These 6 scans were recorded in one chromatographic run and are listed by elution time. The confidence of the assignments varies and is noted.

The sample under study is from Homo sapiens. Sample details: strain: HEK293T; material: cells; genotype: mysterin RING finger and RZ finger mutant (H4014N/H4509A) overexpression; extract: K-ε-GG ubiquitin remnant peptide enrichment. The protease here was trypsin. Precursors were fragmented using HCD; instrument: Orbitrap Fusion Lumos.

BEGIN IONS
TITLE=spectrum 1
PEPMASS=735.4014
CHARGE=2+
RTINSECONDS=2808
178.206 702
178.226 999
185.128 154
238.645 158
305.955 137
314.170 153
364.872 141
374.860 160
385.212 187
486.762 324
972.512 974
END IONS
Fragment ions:
y8+: 972.512
y8++: 486.762
b4+: 385.212
b2+: 185.128
b3+: 314.170
Candidates, best first: {"LAEALPK[+114.0429]QSVDGK": "probable, 85%", "anything else": "unlikely, 15%"}
Theoretical neutral mass: 1468.7886 Da | Matched intensity: 44% | Bonds covered: 4 of 12 | Source protein: Transcription factor BTF3 (BTF3, P20290) | Residues: 165-177

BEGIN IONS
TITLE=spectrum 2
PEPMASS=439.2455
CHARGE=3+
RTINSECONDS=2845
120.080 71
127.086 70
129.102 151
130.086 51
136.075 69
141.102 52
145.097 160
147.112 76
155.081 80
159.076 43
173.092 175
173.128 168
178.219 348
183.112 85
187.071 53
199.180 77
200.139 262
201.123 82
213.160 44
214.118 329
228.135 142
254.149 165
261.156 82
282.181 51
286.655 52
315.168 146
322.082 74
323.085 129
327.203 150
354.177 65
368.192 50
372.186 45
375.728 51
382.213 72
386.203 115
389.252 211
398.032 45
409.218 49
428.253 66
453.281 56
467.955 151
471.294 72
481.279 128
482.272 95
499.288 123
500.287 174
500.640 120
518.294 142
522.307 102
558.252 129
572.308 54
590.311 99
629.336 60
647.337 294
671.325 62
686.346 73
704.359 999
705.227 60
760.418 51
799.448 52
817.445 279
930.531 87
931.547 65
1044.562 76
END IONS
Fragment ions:
y5+: 704.359
int. VN: 214.118
y4+: 647.337
y6+: 817.445
int. NL-CO: 200.139
y2+: 389.252
b2+: 173.092
y3-H2O+: 500.287
int. TV-CO: 173.128
b3-H2O+: 254.149
a2+: 145.097
y1-H2O+: 129.102
int. VNL: 327.203
y4-H2O++: 315.168
y3+: 518.294
int. NL: 228.135
int. GEEK[+114.0429]: 558.252
b5-H2O+: 481.279
b5+: 499.288
b4+: 386.203
y7+: 930.531
int. TV-H2O: 183.112
int. TV: 201.123
b2-H2O+: 155.081
y8+: 1044.562
y1+: 147.112
y5-H2O+: 686.346
a5+: 471.294
int. TVNL: 428.253
int. EK[+114.0429]-H2O: 354.177
int. GE: 187.071
y1-NH3+: 130.086
b4-H2O+: 368.192
y6++: 409.218
int. EK[+114.0429]: 372.186
int. GE-CO: 159.076
Candidates, best first: {"ATVNLLGEEK[+114.0429]K": "confident, 99%"}
Theoretical neutral mass: 1314.7143 Da | Matched intensity: 70% | Bonds covered: 9 of 10 | Source protein: Receptor expression-enhancing protein 5 (REEP5, Q00765) | Residues: 177-187

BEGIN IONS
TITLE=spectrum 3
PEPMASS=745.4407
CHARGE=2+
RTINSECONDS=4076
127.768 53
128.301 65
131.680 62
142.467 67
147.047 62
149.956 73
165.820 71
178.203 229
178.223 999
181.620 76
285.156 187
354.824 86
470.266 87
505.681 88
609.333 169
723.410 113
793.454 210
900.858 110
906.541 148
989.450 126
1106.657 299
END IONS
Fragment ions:
y9+: 1106.657
y6+: 793.454
b3+: 285.156
y4+: 609.333
y7+: 906.541
Candidates, best first: {"VANVSLLALYK[+114.0429]GK": "likely, 80%", "VANVSLLALYKGK[+114.0429]": "unlikely, 10%"}
Source protein: Small ribosomal subunit protein uS12 (RPS23, P62266) | Residues: 125-137

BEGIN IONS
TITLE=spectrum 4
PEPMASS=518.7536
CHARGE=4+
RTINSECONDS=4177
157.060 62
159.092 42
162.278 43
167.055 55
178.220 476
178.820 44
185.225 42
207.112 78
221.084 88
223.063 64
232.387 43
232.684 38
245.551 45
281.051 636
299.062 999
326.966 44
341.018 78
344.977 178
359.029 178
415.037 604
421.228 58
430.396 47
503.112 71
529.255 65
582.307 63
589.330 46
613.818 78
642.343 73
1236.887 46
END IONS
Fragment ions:
y9++: 613.818
y5+: 642.343
y4+: 529.255
Candidates, best first: {"SDSFYFVDNK[+114.0429]LIMHNK": "possible, 60%", "anything else": "possible, 40%"}

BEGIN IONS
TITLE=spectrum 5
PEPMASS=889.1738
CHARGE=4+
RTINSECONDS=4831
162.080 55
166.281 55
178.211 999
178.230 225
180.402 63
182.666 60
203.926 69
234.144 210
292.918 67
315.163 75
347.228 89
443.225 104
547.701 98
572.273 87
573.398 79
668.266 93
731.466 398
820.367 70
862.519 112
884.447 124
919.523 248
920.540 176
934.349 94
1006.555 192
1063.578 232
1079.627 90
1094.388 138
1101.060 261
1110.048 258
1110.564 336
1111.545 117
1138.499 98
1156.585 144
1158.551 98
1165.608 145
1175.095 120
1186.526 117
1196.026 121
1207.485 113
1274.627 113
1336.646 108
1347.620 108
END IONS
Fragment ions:
y7+: 731.466
y23-H2O++: 1101.060
y9+: 919.523
y11+: 1063.578
y2+: 234.144
y10+: 1006.555
y24-NH3++: 1165.608
b8+: 1094.388
b21-H2O++: 1186.526
b9+: 1207.485
y8+: 862.519
b3+: 443.225
b8++: 547.701
b19++: 1138.499
b7+: 934.349
b10++: 668.266
y3+: 347.228
b4+: 572.273
y5+: 573.398
Candidates, best first: {"K[+114.0429]EAESC[+57.0215]DC[+57.0215]LQGFQLTHSLGGGTGSGMGTLLISK": "possible, 45%", "K[+114.0429]EAESC[+57.0215]DC[+57.0215]LQGFQLTHSLGGGTGSGMGTLLLSK": "possible, 45%"}

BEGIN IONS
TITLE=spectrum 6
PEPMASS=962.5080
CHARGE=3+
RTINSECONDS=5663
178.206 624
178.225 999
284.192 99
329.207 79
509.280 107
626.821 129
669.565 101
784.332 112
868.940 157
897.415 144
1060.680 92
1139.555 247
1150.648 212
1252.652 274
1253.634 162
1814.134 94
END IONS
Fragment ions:
y10+: 1252.652
y9+: 1139.555
b10+: 1150.648
y8+: 897.415
y10++: 626.821
y7+: 784.332
y5+: 509.280
Candidates, best first: {"DIKPQNLLLDPDTAVLK[+114.0429]LC[+57.0215]DFGSAK": "probable, 90%"}
Theoretical neutral mass: 2884.5004 Da | Matched intensity: 34% | Bonds covered: 6 of 24 | Source protein: Glycogen synthase kinase-3 beta (GSK3B, P49841) | Residues: 181-205